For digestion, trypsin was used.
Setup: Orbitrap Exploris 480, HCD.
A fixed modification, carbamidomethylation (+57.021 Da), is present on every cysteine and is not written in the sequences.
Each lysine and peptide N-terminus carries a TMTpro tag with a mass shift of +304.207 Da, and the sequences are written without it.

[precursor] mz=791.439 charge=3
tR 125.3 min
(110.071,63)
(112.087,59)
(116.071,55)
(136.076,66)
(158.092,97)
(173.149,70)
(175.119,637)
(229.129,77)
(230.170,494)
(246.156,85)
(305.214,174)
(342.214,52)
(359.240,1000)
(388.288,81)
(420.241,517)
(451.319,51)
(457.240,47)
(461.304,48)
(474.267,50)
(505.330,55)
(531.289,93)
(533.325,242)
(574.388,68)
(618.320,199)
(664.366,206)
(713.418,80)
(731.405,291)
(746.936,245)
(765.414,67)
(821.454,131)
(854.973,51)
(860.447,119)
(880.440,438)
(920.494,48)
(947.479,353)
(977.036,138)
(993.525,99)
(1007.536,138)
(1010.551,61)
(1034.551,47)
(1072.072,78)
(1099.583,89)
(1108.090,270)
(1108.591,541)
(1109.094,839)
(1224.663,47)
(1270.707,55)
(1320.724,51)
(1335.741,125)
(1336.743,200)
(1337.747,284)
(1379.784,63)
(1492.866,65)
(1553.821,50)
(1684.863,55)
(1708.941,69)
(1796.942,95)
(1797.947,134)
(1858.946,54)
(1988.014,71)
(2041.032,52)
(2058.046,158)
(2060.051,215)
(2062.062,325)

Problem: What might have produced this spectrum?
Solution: {"DLMTDLKSEISGDLAR": 0.99}

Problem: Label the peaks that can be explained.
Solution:
175.119,y1
246.156,y2
359.240,y3
474.267,y4
531.289,y5
618.320,y6
731.405,y7
860.447,y8
947.479,y9
1379.784,y10
1492.866,y11
746.936,y11 2+
1708.941,y13
854.973,y13 2+
920.494,y14 2+
977.036,y15 2+
420.241,b1
533.325,b2
664.366,b3
765.414,b4
880.440,b5
993.525,b6
713.418,b7 2+
821.454,b9 2+
1007.536,b13 2+
158.092,y1-NH3
229.129,y2-NH3
342.214,y3-NH3
457.240,y4-NH3
505.330,a2
112.087,imm. R-NH3
305.214,tag ion

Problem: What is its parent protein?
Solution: Annexin A6 (ANXA6, P08133), residues 412 to 427.